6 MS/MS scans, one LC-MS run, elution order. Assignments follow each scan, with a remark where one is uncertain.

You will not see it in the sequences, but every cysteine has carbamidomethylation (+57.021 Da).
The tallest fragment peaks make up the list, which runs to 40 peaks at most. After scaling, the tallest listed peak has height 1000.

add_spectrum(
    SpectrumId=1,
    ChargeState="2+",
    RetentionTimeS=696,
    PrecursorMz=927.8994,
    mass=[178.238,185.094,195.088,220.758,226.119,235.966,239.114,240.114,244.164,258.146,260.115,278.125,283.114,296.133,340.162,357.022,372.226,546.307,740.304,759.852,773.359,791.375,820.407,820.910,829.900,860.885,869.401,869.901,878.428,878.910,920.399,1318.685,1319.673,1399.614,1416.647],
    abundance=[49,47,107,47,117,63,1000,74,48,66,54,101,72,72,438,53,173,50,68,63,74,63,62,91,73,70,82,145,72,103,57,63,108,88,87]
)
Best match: THTPSPTS(ph)PKSNS(ph)PQK selected as M+1
Reliability: 0.30
Competing matches: THTPS(ph)PTSPKSNS(ph)PQK selected as M+1 [0.20]; THTPSPTS(ph)PKS(ph)NSPQK selected as M+1 [0.10]; THTPS(ph)PTSPKS(ph)NSPQK selected as M+1 [0.05]
The peaks do not settle the modification site.
Precursor neutral mass: 1853.784 Da (M+1 peak)
Marked peaks for the first candidate:
185.09: internal PS
226.12: internal PQ
239.11: b(2)
258.15: y(2)-17
340.16: b(3)
372.23: y(3)
740.30: y(6)
791.38: b(8)-98
1416.65: y(13)-98

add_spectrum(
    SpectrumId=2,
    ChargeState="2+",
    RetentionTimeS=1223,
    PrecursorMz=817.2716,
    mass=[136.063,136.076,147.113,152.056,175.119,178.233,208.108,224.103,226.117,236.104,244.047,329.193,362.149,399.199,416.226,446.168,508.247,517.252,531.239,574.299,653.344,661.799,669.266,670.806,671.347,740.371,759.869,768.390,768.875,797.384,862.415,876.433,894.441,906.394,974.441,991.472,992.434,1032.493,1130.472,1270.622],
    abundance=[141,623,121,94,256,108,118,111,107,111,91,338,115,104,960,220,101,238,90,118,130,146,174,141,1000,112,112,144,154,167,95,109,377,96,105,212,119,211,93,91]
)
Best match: SGYS(ph)S(ph)PGS(ph)PGTPGSR
Reliability: 0.55
Competing matches: S(ph)GYSS(ph)PGS(ph)PGTPGSR [0.15]; SGY(ph)SS(ph)PGS(ph)PGTPGSR [0.10]; S(ph)GYS(ph)SPGS(ph)PGTPGSR [0.05]
The peaks do not settle the modification site.
Precursor neutral mass: 1632.529 Da
Marked peaks for the first candidate:
136.08: Imm-Y
175.12: y(1)
399.20: y(4)-17
416.23: y(4)
574.30: y(6)
653.34: y(7)-18
671.35: y(7)
740.37: y(8)-98
797.38: y(9)-98
894.44: y(10)-98
992.43: y(10)

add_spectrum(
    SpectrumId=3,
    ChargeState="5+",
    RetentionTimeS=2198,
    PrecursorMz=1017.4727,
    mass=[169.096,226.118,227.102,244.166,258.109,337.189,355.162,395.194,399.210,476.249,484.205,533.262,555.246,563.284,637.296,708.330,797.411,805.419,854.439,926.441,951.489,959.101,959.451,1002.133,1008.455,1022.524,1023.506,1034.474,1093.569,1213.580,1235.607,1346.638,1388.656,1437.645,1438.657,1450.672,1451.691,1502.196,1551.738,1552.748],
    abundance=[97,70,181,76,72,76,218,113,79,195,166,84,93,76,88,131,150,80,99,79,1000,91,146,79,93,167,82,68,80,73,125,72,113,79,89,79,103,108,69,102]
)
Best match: no confident match
Precursor neutral mass: 5082.327 Da

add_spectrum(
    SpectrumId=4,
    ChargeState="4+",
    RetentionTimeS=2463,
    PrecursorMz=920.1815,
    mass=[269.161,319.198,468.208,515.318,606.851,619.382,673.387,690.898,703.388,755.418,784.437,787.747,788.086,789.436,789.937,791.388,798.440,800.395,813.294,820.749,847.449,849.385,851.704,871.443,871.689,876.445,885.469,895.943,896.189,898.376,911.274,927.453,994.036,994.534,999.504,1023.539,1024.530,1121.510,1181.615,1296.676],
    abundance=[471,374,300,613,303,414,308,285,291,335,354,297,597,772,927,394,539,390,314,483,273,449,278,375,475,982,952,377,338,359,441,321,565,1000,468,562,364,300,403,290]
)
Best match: AQGIRPRPPPAAPAQS(ph)PPQSPAHS(ph)PPGS(ph)PVHTHI
Reliability: 0.45
Competing matches: AQGIRPRPPPAAPAQSPPQS(ph)PAHS(ph)PPGS(ph)PVHTHI [0.05]
The peaks do not settle the modification site.
Precursor neutral mass: 3676.697 Da
Marked peaks for the first candidate:
269.16: y(2)
606.85: b(12)(2+)
690.90: b(14)(2+)
703.39: y(6)
789.44: b(16)-98(2+)
789.94: b(16)-98(2+) isotope
994.04: b(20)-98(2+)
994.53: b(20)-98(2+) isotope
999.50: b(19)(2+)
1023.54: y(10)-98
1121.51: y(10)

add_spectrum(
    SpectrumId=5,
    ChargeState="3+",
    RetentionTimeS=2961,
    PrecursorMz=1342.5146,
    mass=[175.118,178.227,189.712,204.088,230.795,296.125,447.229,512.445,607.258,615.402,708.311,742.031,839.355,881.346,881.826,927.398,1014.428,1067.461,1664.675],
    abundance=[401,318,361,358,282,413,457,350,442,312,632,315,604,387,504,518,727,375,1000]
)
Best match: SPPASAGSTEEPTGSGEAADAS(ph)PEPS(ph)ADEDDLMTCSNAR selected as M+1
Reliability: 0.20
Competing matches: SPPASAGSTEEPTGS(ph)GEAADAS(ph)PEPSADEDDLMTCSNAR selected as M+1 [0.15]; SPPASAGSTEEPT(ph)GSGEAADAS(ph)PEPSADEDDLMTCSNAR selected as M+1 [0.10]
The peaks do not settle the modification site.
Precursor neutral mass: 4024.522 Da (M+1 peak)
Marked peaks for the first candidate:
175.12: y(1)
447.23: y(4)
607.26: y(5)
708.31: y(6)
839.36: y(7)
1014.43: b(11)
1067.46: y(9)

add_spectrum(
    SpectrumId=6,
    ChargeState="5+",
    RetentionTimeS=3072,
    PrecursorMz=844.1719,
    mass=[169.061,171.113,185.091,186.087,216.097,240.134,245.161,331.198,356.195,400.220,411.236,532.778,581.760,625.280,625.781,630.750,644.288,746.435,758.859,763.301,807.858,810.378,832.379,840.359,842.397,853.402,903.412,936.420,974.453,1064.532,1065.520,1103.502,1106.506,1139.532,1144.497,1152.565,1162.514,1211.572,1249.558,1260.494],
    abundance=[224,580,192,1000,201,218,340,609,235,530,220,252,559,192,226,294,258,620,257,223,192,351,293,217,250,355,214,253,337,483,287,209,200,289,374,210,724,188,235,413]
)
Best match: unidentified
Precursor neutral mass: 4215.823 Da

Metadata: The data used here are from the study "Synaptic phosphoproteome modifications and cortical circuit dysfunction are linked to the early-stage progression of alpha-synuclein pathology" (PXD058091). Derived from Mus musculus. Proteins were subjected to digestion with trypsin. These are HCD spectra acquired on Orbitrap Fusion Lumos.